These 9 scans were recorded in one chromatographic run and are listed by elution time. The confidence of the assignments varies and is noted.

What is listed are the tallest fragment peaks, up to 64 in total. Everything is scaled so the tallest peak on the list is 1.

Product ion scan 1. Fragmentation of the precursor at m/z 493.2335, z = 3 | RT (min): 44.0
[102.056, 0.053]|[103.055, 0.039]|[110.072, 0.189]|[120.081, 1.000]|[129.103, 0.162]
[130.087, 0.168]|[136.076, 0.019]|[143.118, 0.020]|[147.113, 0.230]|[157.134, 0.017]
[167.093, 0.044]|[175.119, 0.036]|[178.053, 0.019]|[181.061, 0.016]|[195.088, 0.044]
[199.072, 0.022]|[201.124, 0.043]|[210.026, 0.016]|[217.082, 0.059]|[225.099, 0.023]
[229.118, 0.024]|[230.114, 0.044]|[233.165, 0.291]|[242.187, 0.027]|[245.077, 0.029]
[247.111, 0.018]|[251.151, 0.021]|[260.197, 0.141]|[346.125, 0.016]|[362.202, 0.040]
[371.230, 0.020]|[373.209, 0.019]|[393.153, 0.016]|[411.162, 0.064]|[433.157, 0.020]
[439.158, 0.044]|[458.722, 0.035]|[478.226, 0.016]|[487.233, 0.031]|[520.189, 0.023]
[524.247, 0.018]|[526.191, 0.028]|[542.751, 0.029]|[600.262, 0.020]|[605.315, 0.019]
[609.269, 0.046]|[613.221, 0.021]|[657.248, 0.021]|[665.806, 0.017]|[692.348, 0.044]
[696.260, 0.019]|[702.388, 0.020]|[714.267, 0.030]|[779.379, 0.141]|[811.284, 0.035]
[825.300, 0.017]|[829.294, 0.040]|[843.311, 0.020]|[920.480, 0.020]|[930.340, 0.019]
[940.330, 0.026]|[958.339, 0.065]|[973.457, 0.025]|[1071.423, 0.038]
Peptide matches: unidentified

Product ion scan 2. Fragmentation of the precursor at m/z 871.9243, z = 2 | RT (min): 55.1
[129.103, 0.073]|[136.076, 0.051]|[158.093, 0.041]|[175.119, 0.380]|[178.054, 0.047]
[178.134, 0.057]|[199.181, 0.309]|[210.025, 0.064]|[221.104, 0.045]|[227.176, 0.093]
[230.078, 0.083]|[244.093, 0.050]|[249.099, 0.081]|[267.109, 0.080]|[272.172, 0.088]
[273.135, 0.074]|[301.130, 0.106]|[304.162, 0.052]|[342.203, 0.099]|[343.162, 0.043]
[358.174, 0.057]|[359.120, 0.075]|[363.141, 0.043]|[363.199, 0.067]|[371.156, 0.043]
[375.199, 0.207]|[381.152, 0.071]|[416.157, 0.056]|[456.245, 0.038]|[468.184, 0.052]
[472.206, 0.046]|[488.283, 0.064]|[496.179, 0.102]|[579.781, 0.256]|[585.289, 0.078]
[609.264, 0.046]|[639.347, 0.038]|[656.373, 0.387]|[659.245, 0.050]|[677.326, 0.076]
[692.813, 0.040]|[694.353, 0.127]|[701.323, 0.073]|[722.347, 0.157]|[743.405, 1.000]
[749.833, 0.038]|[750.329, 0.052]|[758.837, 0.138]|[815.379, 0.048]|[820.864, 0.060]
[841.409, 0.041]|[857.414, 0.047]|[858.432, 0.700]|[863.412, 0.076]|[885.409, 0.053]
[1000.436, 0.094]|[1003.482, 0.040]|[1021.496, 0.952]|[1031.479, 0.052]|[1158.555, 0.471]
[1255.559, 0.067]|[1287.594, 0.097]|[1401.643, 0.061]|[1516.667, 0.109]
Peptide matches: no reliable match

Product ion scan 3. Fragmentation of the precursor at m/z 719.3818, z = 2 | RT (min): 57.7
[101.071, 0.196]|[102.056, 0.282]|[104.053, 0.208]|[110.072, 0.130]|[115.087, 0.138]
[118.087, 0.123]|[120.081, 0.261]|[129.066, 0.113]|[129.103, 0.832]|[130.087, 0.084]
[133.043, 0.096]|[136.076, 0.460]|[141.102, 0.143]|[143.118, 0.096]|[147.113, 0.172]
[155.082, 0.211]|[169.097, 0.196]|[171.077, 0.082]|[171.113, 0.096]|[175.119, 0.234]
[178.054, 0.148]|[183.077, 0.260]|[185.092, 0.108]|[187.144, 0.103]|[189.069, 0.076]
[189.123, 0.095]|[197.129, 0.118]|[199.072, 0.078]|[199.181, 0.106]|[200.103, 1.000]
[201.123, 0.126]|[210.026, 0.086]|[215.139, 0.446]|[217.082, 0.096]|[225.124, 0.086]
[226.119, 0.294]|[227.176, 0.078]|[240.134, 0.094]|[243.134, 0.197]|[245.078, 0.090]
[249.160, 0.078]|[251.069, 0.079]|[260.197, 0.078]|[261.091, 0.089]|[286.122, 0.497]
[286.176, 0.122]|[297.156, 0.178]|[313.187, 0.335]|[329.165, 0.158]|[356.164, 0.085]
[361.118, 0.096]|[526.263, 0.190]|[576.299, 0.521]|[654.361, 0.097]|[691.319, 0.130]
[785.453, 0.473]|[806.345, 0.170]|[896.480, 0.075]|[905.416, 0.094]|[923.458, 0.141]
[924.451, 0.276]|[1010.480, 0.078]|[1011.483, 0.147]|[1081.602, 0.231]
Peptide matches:
* AQLLSPSYPSTSGK via the M+2 peak	highly likely
Intensity explained: 33%
Bonds covered: 5 of 13
Marked peaks: [(101.07, "immonium Q"), (129.10, "y(1)-H2O+"), (130.09, "y(1)-NH3+"), (136.08, "immonium Y"), (147.11, "y(1)+"), (183.08, "b(2)-NH3+"), (200.10, "b(2)+"), (313.19, "b(3)+"), (576.30, "y(6)+"), (1010.48, "y(10)+"), (1011.48, "y(10)+ M+1")]

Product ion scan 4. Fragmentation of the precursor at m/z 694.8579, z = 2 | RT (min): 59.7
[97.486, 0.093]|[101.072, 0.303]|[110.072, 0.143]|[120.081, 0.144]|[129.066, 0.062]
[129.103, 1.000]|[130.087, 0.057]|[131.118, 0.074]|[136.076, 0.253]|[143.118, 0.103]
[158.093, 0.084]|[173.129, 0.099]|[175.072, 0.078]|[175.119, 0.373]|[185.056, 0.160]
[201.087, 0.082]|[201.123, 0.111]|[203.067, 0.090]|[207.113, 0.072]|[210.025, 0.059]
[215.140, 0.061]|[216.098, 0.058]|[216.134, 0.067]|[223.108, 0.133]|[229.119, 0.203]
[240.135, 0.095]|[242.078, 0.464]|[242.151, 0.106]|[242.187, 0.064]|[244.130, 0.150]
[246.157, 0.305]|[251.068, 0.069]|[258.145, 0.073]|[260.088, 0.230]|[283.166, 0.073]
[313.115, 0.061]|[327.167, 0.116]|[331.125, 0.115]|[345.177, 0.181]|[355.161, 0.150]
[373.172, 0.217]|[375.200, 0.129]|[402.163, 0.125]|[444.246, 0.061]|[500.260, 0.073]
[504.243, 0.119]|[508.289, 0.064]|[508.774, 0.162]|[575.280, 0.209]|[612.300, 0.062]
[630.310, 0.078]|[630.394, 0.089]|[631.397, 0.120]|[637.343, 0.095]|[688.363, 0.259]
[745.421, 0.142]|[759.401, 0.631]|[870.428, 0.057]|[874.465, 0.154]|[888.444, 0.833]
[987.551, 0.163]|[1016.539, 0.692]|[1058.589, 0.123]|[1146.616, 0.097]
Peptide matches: unknown

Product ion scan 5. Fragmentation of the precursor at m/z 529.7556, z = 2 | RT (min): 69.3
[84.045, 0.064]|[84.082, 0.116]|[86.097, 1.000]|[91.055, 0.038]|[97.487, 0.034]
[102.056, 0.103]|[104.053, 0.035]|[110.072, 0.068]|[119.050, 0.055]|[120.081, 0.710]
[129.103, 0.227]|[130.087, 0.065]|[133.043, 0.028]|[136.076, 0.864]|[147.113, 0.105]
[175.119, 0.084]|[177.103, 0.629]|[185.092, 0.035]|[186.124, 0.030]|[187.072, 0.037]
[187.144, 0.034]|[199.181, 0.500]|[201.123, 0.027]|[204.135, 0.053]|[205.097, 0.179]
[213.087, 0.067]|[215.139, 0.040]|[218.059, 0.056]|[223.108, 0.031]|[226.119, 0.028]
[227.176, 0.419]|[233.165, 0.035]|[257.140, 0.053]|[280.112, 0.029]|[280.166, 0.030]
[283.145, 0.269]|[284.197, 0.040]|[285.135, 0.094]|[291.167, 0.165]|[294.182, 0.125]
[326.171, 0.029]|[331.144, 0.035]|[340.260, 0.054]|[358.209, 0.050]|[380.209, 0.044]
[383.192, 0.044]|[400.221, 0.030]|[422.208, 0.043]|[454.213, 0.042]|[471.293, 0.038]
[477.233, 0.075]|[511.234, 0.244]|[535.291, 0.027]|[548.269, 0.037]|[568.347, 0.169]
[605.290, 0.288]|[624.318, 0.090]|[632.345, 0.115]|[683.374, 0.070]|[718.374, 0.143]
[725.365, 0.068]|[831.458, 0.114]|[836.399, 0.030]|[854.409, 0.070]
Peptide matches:
* YFDPLGM[+15.9949]AK via the M+1 peak	about even
Marked peaks: [(84.08, "immonium K-NH3"), (86.10, "immonium L/I"), (104.05, "immonium M"), (120.08, "immonium F"), (129.10, "y(1)-H2O+"), (130.09, "y(1)-NH3+"), (136.08, "immonium Y"), (147.11, "y(1)+"), (201.12, "y(2)-NH3+"), (283.15, "a(2)+"), (326.17, "DPL internal"), (358.21, "y(4)-CH4SO+"), (383.19, "DPLG internal"), (422.21, "y(4)+"), (471.29, "y(5)-CH4SO+"), (535.29, "y(5)+"), (568.35, "y(6)-CH4SO+"), (632.35, "y(6)+"), (683.37, "y(7)-CH4SO+")]

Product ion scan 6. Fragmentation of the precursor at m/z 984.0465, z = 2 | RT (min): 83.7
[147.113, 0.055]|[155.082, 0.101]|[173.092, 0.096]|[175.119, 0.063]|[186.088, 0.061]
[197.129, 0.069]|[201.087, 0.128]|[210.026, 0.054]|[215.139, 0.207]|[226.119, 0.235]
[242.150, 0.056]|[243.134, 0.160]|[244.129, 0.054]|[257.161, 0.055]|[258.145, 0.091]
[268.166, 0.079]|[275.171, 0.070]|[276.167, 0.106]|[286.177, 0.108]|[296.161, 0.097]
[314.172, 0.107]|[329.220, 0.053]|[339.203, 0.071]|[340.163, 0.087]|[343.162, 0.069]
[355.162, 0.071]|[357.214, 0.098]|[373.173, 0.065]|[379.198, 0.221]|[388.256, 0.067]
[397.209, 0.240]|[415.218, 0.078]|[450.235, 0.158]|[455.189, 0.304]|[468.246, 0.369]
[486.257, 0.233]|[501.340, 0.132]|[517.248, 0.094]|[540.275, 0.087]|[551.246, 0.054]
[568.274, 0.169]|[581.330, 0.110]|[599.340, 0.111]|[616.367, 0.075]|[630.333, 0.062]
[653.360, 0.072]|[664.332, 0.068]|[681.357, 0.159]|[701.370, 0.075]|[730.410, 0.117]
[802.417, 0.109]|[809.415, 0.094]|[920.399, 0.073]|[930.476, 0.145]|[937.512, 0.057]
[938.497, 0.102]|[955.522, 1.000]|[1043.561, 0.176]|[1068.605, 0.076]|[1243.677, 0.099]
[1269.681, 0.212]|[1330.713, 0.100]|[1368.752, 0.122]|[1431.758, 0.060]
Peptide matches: none found

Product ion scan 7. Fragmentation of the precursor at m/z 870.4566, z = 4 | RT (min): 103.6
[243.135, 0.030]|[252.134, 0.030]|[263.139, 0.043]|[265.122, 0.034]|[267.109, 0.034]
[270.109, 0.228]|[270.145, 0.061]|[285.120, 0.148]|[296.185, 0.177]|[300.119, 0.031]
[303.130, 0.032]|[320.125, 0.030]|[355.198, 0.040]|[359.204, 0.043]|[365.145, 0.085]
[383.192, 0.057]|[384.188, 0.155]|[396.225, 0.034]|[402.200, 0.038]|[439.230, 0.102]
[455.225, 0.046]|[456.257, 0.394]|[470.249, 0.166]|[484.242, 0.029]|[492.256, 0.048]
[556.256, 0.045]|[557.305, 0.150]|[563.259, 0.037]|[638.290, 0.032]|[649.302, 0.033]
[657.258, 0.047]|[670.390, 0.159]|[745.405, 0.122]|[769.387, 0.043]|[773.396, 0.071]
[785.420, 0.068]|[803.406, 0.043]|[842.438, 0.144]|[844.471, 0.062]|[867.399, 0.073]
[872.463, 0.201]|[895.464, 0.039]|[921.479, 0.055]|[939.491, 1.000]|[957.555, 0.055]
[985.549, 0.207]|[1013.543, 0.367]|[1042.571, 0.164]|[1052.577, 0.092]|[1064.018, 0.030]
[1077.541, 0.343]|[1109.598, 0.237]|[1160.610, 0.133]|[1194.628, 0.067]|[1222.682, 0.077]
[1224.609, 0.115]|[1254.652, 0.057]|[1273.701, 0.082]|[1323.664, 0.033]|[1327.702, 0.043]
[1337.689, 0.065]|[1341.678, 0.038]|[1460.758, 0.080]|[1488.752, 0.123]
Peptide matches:
* YNRD[+14.0157]PLVLGPDSFPATGQGSGLLGLPGDLTPPSR	more likely than not
* YNR[+14.0157]DPLVLGPDSFPATGQGSGLLGLPGDLTPPSR	less likely
Marked peaks (first sequence): [(252.13, "PAT-H2O internal"), (270.11, "GPD internal"), (270.15, "PAT internal"), (300.12, "PDS internal"), (359.20, "y(3)+"), (383.19, "LGPD internal"), (439.23, "y(4)-NH3+"), (455.23, "PATGQ internal"), (456.26, "y(4)+"), (470.25, "y(9)++"), (484.24, "PGDLT internal"), (557.31, "y(5)+"), (563.26, "b(4)+"), (670.39, "y(6)+"), (745.41, "a(6)+"), (773.40, "b(6)+"), (785.42, "y(7)+"), (842.44, "y(8)+"), (844.47, "a(7)+"), (872.46, "b(7)+"), (921.48, "y(9)-H2O+"), (939.49, "y(9)+"), (957.56, "a(8)+"), (985.55, "b(8)+"), (1042.57, "b(9)+"), (1052.58, "y(10)+"), (1064.02, "b(21)-NH3++"), (1109.60, "y(11)+"), (1222.68, "y(12)+"), (1254.65, "b(11)+"), (1323.66, "b(12)-H2O+"), (1341.68, "b(12)+"), (1460.76, "a(13)+"), (1488.75, "b(13)+")]

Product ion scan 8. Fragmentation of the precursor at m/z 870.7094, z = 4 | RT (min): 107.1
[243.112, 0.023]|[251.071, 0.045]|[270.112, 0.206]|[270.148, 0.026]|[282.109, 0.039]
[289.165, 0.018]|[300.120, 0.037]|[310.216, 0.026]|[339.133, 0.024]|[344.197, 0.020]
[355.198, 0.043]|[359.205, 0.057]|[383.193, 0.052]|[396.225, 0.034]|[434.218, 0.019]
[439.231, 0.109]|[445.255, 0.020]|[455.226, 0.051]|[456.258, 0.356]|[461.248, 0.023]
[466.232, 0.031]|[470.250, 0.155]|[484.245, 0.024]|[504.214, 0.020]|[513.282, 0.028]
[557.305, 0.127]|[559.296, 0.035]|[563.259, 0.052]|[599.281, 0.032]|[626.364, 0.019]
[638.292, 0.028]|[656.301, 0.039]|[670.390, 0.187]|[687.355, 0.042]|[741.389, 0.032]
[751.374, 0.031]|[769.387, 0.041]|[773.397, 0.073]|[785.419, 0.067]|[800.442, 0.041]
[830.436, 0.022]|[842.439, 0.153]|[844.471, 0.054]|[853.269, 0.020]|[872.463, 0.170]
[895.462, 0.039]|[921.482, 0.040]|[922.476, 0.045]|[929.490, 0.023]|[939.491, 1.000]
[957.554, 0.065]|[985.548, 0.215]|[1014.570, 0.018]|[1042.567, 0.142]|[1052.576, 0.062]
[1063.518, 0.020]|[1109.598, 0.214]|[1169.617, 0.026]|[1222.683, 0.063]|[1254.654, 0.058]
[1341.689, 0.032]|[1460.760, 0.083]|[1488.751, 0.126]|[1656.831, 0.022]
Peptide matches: not identified

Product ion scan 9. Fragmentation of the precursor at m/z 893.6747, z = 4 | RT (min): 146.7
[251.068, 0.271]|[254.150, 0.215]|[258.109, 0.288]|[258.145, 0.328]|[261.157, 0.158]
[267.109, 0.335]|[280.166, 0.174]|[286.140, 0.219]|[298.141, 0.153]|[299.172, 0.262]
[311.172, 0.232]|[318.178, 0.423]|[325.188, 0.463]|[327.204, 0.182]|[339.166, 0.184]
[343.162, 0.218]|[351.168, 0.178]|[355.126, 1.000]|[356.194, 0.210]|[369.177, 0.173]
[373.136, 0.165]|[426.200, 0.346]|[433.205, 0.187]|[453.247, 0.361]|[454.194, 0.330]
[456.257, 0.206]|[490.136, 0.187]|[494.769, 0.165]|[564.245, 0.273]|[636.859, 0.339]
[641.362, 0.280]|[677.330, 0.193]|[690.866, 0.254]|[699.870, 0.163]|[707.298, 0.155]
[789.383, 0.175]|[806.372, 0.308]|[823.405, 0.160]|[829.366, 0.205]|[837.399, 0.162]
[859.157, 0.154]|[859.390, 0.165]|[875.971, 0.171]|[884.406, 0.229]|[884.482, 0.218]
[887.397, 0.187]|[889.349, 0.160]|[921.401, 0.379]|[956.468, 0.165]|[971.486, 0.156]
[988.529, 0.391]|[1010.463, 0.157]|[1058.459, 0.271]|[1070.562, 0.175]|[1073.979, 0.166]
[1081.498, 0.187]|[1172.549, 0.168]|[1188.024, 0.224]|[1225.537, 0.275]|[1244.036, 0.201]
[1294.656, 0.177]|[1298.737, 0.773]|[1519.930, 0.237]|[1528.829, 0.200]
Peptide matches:
* EQDVQQLNIKNNMLEDEKNDLHDELMDGNK via the M+2 peak	more likely than not
* EQDVQQLNIKNNMLEDEKN[+0.9840]DLHDELMDGNK via the M+1 peak	less likely
Marked peaks (first sequence): [(258.11, "b(2)+"), (261.16, "y(2)+"), (318.18, "y(3)+"), (339.17, "y(6)++"), (343.16, "QDV internal"), (355.13, "b(3)-H2O+"), (356.19, "VQQ internal"), (373.14, "b(3)+"), (433.21, "y(4)+"), (454.19, "b(4)-H2O+"), (564.25, "y(5)+"), (677.33, "y(6)+"), (806.37, "y(7)+"), (921.40, "y(8)+"), (1058.46, "y(9)+")]

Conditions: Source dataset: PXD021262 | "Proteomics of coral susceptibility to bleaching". Sample details: organism: Montipora capitata; material: coral tissue and skeletal matrix. The peptides result from digestion with trypsin. MS instrument: Q Exactive | fragmentation: HCD.